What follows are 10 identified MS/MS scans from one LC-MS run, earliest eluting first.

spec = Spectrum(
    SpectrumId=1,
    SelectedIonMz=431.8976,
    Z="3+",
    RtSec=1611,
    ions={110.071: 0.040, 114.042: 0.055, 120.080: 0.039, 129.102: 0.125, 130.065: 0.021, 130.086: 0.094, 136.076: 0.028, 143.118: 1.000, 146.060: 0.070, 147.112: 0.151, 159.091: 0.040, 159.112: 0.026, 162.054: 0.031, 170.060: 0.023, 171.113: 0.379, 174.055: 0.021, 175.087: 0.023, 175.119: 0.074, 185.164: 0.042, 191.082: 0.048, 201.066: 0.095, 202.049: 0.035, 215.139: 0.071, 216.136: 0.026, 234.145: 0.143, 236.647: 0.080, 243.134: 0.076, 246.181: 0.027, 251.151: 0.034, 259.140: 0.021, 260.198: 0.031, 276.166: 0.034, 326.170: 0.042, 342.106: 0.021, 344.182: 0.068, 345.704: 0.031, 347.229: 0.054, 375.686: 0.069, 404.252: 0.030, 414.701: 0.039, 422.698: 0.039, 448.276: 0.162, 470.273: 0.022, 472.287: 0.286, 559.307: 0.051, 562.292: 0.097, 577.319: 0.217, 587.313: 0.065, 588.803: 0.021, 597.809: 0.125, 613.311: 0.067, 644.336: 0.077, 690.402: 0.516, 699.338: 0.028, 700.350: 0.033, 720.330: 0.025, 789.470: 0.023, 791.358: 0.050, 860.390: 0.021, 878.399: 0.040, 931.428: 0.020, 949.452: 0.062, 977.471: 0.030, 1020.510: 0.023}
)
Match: VASVFRDDASVK (90%)
Modifications: none | From protein: Ran GTPase-activating protein 1 (Rangap1, P46061) | Organism: Mus musculus | Residues the ladder does not order: S3-D8, A9-S10
Peak assignments: 147.11 [y1+], 246.18 [y2+], 404.25 [y4+], 562.29 [y10++], 597.81 [y11++], 171.11 [b2+], 129.10 [y1-H2O+], 130.09 [y1-NH3+], 588.80 [y11-H2O++], 143.12 [a2+], 120.08 [imm F]

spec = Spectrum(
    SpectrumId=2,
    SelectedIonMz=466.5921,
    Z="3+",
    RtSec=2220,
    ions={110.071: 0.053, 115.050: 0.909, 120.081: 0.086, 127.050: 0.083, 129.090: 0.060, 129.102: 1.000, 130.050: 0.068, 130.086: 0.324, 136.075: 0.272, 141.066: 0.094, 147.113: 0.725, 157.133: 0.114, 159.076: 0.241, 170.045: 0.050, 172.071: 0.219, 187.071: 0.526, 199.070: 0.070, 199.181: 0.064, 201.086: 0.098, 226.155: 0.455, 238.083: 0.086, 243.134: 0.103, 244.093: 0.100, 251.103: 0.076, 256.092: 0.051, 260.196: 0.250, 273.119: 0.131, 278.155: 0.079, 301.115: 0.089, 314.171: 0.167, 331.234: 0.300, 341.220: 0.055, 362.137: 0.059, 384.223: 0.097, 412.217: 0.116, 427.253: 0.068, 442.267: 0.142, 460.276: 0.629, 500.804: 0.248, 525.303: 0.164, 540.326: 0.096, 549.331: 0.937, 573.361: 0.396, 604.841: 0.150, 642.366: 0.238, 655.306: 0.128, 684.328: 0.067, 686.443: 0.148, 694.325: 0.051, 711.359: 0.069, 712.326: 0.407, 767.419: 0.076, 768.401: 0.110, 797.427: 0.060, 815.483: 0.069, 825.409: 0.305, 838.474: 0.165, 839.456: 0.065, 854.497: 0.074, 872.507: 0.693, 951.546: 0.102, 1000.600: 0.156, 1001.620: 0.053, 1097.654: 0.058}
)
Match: GGGEPKGELLEAIK (99%)
Modifications: none | Residues the ladder does not order: none
Peak assignments: 147.11 [y1+], 260.20 [y2+], 331.23 [y3+], 460.28 [y4+], 573.36 [y5+], 686.44 [y6+], 815.48 [y7+], 872.51 [y8+], 1000.60 [y9+], 500.80 [y9++], 1097.65 [y10+], 549.33 [y10++], 642.37 [y12++], 115.05 [b2+], 172.07 [b3+], 301.12 [b4+], 712.33 [b8+], 825.41 [b9+], 129.10 [y1-H2O+], 130.09 [y1-NH3+], 442.27 [y4-H2O+], 854.50 [y8-H2O+], 540.33 [y10-H2O++], 604.84 [y11-H2O++], 273.12 [a4+], 684.33 [a8+], 159.08 [internal GE-CO], 187.07 [internal GE], 201.09 [internal EA], 226.16 [internal PK], 243.13 [internal EL], 244.09 [internal GGE], 314.17 [internal LEA], 412.22 [internal GEPK], 427.25 [internal LLEA], 525.30 [internal PKGEL]

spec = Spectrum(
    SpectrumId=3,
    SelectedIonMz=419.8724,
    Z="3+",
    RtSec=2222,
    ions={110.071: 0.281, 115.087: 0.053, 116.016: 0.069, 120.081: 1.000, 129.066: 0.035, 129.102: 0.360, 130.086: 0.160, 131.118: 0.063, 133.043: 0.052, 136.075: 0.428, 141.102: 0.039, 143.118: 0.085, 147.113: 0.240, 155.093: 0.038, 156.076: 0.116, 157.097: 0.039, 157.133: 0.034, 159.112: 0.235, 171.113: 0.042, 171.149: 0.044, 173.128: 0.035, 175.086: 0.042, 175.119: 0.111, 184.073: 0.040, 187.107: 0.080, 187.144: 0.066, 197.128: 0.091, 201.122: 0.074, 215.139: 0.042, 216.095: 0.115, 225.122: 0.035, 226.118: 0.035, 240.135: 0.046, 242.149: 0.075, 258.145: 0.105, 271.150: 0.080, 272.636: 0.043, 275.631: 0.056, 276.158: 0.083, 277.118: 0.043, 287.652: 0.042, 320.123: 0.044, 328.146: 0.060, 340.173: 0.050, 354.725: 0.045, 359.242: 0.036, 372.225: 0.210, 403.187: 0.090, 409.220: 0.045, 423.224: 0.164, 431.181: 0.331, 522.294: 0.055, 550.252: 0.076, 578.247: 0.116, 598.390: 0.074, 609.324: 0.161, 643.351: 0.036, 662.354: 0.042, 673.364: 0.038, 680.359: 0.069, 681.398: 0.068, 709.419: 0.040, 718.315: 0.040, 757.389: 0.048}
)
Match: RNC(cam)FASVFEK (99%)
Modifications: carbamidomethylation on C3 | Residues the ladder does not order: R1-N2
Peak assignments: 147.11 [y1+], 276.16 [y2+], 423.22 [y3+], 522.29 [y4+], 609.32 [y5+], 680.36 [y6+], 271.15 [b2+], 431.18 [b3+], 216.10 [b3++], 578.25 [b4+], 129.10 [y1-H2O+], 130.09 [y1-NH3+], 258.15 [y2-H2O+], 662.35 [y6-H2O+], 718.32 [b6-H2O+], 403.19 [a3+], 550.25 [a4+], 159.11 [internal SV-CO], 187.11 [internal SV], 277.12 [internal FE], 120.08 [imm F], 133.04 [imm C(cam)]

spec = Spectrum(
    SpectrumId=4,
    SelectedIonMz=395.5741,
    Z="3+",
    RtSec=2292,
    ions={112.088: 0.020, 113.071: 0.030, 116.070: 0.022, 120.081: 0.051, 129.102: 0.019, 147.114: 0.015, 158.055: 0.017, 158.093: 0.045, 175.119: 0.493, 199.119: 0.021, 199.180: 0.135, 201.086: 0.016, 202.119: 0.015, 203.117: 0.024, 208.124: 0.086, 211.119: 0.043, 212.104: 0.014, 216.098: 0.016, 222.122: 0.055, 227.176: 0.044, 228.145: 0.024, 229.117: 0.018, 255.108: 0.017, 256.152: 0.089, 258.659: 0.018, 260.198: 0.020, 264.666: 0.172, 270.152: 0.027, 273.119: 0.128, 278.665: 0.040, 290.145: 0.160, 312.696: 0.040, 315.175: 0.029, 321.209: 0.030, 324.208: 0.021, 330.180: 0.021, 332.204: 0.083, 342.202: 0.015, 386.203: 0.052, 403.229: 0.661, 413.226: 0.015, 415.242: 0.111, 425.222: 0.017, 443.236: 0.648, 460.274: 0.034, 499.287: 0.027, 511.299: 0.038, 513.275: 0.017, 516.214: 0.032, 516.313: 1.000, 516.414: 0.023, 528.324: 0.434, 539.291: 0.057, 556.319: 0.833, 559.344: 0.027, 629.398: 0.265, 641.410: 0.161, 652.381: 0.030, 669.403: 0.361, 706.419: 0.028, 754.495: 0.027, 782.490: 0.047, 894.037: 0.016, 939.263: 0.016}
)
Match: ARSQLLILDR (99%)
Modifications: none | From protein: Syntaxin-binding protein 1 (STXBP1, P61764) | Organism: Homo sapiens | Residues the ladder does not order: A1-R2
Peak assignments: 175.12 [y1+], 290.15 [y2+], 403.23 [y3+], 202.12 [y3++], 516.31 [y4+], 258.66 [y4++], 629.40 [y5+], 228.15 [b2+], 315.18 [b3+], 158.09 [b3++], 443.24 [b4+], 222.12 [b4++], 556.32 [b5+], 278.67 [b5++], 669.40 [b6+], 782.49 [b7+], 273.12 [y2-NH3+], 386.20 [y3-NH3+], 499.29 [y4-NH3+], 211.12 [b2-NH3+], 425.22 [b4-H2O+], 539.29 [b5-NH3+], 270.15 [b5-NH3++], 652.38 [b6-NH3+], 415.24 [a4+], 528.32 [a5+], 641.41 [a6+], 754.50 [a7+], 199.18 [internal LL-CO], 216.10 [internal SQ], 227.18 [internal LL], 229.12 [internal LD], 342.20 [internal ILD], 112.09 [imm R-NH3]

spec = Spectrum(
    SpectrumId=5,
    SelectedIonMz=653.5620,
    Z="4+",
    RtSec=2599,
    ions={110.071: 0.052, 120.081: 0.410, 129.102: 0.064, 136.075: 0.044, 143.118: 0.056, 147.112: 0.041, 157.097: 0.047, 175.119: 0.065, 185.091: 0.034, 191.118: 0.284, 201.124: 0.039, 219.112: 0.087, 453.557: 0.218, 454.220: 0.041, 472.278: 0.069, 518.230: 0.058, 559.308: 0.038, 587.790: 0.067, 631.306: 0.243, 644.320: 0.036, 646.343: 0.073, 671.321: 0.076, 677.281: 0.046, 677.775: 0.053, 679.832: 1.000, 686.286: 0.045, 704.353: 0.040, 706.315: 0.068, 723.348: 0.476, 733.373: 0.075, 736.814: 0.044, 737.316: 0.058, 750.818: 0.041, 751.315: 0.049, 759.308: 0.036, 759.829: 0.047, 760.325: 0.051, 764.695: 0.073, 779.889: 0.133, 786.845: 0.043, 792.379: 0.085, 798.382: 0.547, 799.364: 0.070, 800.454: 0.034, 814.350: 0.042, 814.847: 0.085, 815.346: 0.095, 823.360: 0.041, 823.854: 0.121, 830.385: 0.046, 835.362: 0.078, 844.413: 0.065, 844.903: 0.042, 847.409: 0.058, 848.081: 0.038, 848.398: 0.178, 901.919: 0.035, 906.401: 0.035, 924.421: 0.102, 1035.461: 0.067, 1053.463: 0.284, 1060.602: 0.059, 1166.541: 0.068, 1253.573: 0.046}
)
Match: AFTGREFDELSPSAQRDAC(cam)LNAR (99%)
Modifications: carbamidomethylation on C19 | From protein: Sarcoplasmic/endoplasmic reticulum calcium ATPase 2 (Atp2a2, O55143) | Organism: Mus musculus | Residues the ladder does not order: G4-F7, A14-D17, A18-A22
Peak assignments: 175.12 [y1+], 704.35 [y6+], 587.79 [y10++], 631.31 [y11++], 679.83 [y12++], 453.56 [y12+++], 723.35 [y13++], 779.89 [y14++], 844.41 [y15++], 901.92 [y16++], 764.70 [y20+++], 798.38 [y21+++], 847.41 [y22+++], 219.11 [b2+], 924.42 [b8+], 1053.46 [b9+], 1166.54 [b10+], 1253.57 [b11+], 671.32 [y12-NH3++], 644.32 [b6-H2O+], 906.40 [b8-H2O+], 1035.46 [b9-H2O+], 518.23 [b9-H2O++], 191.12 [a2+], 157.10 [internal SP-CO], 185.09 [internal SP], 201.12 [internal LS], 120.08 [imm F]

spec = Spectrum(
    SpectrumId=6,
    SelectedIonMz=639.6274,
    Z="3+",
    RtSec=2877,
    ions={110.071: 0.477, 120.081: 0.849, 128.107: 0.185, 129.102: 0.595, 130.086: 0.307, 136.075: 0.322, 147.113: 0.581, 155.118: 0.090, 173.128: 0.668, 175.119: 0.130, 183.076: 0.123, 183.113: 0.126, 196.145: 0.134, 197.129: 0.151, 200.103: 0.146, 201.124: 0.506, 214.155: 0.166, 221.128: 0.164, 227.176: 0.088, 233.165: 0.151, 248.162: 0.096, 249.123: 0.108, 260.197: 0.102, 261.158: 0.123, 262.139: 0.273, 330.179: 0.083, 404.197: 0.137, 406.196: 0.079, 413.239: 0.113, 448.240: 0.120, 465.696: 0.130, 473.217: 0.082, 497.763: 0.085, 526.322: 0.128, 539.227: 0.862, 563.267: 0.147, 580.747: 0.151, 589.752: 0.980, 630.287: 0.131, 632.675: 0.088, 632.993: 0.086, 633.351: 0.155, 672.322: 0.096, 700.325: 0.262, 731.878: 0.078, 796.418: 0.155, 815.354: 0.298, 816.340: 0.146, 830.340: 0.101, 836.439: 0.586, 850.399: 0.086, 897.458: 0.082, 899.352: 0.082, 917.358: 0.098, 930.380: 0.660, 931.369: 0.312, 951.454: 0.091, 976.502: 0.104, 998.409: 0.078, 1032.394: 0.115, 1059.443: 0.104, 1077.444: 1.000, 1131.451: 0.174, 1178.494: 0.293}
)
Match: FLEDDTSDPTYTSALGGK (90%)
Modifications: none | Residues the ladder does not order: F1-L2, E3-D8, T12-G17
Peak assignments: 147.11 [y1+], 633.35 [y7+], 796.42 [y8+], 897.46 [y9+], 497.76 [y10++], 261.16 [b2+], 129.10 [y1-H2O+], 130.09 [y1-NH3+], 976.50 [y10-H2O+], 233.17 [a2+], 120.08 [imm F], 136.08 [imm Y]

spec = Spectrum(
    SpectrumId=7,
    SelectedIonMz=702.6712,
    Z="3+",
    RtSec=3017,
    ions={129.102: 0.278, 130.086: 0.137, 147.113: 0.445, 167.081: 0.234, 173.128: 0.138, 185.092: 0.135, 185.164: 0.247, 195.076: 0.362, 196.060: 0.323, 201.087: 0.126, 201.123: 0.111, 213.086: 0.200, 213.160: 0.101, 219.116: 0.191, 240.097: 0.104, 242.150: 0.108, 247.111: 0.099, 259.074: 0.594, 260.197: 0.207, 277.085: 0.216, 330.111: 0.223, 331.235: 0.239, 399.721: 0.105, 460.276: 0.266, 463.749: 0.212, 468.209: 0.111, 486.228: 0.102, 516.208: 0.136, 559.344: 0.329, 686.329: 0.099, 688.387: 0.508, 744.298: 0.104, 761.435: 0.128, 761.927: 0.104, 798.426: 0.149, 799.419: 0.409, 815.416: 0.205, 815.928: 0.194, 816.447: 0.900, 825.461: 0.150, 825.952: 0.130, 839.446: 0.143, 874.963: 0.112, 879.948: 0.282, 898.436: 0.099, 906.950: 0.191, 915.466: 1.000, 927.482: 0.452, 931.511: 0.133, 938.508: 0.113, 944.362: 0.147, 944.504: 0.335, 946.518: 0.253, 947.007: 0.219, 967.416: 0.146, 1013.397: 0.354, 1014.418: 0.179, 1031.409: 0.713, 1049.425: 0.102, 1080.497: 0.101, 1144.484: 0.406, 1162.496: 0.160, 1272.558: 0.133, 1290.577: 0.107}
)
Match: EM(ox)AEERAESLQQEVEALK (99%)
Modifications: oxidation on M2 | Residues the ladder does not order: E1-M2, E4-S9
Peak assignments: 147.11 [y1+], 260.20 [y2+], 331.24 [y3+], 460.28 [y4+], 559.34 [y5+], 688.39 [y6+], 816.45 [y7+], 944.50 [y8+], 879.95 [y15++], 915.47 [y16++], 277.09 [b2+], 1049.43 [b9+], 1162.50 [b10+], 129.10 [y1-H2O+], 130.09 [y1-NH3+], 799.42 [y7-NH3+], 399.72 [y7-H2O++], 927.48 [y8-NH3+], 463.75 [y8-H2O++], 906.95 [y16-NH3++], 213.09 [b2-CH4SO+], 259.07 [b2-H2O+], 330.11 [b3-H2O+], 744.30 [b6-H2O+], 1031.41 [b9-H2O+], 516.21 [b9-H2O++], 1144.48 [b10-H2O+], 1272.56 [b11-H2O+], 173.13 [internal SL-CO], 201.09 [internal AE], 201.12 [internal SL], 242.15 [internal LQ], 486.23 [internal AEER]

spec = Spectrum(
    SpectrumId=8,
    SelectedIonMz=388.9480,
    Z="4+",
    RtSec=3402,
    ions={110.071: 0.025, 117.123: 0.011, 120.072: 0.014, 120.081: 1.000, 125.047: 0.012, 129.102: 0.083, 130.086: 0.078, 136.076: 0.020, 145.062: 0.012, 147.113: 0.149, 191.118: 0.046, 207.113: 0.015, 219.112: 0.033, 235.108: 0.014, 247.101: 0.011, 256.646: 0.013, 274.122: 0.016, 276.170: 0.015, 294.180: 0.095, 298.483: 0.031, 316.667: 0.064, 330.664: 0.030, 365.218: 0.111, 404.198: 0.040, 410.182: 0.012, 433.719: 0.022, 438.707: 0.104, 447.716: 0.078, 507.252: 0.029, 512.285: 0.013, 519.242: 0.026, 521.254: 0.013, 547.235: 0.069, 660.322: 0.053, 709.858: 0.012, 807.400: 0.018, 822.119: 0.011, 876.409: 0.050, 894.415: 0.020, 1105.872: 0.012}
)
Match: SGQHHIFSFFAFK (99%)
Modifications: none | Residues the ladder does not order: S1-G2, Q3-H4
Peak assignments: 147.11 [y1+], 294.18 [y2+], 365.22 [y3+], 512.29 [y4+], 256.65 [y4++], 145.06 [b2+], 410.18 [b4+], 547.24 [b5+], 274.12 [b5++], 660.32 [b6+], 330.66 [b6++], 807.40 [b7+], 404.20 [b7++], 894.42 [b8+], 447.72 [b8++], 521.25 [b9++], 129.10 [y1-H2O+], 130.09 [y1-NH3+], 276.17 [y2-H2O+], 876.41 [b8-H2O+], 438.71 [b8-H2O++], 519.24 [a5+], 191.12 [internal FA-CO], 207.11 [internal FS-CO], 219.11 [internal FA], 235.11 [internal FS], 110.07 [imm H], 120.08 [imm F]

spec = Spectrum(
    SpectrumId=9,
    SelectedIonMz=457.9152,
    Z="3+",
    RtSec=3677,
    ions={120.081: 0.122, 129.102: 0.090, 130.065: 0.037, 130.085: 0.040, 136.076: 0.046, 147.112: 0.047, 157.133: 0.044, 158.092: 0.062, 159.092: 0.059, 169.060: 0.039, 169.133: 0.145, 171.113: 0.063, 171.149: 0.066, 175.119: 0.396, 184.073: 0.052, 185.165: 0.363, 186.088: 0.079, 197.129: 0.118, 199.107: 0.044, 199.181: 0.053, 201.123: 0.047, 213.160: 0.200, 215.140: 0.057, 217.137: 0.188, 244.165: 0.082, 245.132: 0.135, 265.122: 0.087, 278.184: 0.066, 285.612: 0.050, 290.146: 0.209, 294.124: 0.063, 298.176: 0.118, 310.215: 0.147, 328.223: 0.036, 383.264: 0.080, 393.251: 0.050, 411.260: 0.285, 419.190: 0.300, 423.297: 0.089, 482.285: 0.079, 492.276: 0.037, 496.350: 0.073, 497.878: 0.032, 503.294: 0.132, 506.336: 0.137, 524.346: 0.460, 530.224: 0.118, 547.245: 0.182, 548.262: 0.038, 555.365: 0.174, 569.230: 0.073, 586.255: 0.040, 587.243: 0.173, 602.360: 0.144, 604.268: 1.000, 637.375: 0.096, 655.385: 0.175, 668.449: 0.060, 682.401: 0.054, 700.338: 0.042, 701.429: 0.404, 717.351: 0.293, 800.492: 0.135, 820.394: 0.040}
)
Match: TPVLLMLGQEDR (99%)
Modifications: none | From protein: Acylamino-acid-releasing enzyme (Apeh, Q8R146) | Organism: Mus musculus | Residues the ladder does not order: T1-P2
Peak assignments: 175.12 [y1+], 290.15 [y2+], 419.19 [y3+], 547.25 [y4+], 604.27 [y5+], 717.35 [y6+], 199.11 [b2+], 298.18 [b3+], 411.26 [b4+], 524.35 [b5+], 655.39 [b6+], 158.09 [y1-NH3+], 530.22 [y4-NH3+], 265.12 [y4-H2O++], 586.26 [y5-H2O+], 587.24 [y5-NH3+], 294.12 [y5-NH3++], 393.25 [b4-H2O+], 506.34 [b5-H2O+], 637.38 [b6-H2O+], 171.11 [a2+], 383.26 [a4+], 496.35 [a5+], 169.13 [internal PV-CO], 185.17 [internal VL-CO], 186.09 [internal GQ], 197.13 [internal PV], 213.16 [internal VL], 217.14 [internal LM-CO], 245.13 [internal LM], 310.22 [internal PVL], 423.30 [internal PVLL]

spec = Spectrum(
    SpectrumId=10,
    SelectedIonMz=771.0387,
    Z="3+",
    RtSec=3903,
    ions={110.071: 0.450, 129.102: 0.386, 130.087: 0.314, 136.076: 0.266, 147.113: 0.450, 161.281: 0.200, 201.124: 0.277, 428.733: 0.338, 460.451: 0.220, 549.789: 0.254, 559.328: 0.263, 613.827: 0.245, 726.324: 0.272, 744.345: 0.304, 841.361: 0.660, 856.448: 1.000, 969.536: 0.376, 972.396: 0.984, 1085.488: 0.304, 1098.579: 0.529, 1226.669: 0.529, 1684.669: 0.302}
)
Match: TTTRVPAELEQIMDSDTFEK (90%)
Modifications: none | From protein: CAAX prenyl protease 1 homolog (Zmpste24, Q80W54) | Organism: Mus musculus | Residues the ladder does not order: T1-V5, P6-E8, S15-E19
Peak assignments: 147.11 [y1+], 726.32 [y6+], 841.36 [y7+], 972.40 [y8+], 1085.49 [y9+], 559.33 [b5+], 856.45 [b8+], 428.73 [b8++], 969.54 [b9+], 1098.58 [b10+], 549.79 [b10++], 613.83 [b11++], 129.10 [y1-H2O+], 130.09 [y1-NH3+]

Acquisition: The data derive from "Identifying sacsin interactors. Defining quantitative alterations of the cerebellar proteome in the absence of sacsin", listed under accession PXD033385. The study covers Homo sapiens and Mus musculus. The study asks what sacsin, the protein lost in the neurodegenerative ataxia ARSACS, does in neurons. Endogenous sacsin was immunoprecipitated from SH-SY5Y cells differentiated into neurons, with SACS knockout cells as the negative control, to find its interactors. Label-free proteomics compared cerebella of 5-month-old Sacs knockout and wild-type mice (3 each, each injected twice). Protease for the digest: trypsin. Precursors were fragmented using HCD.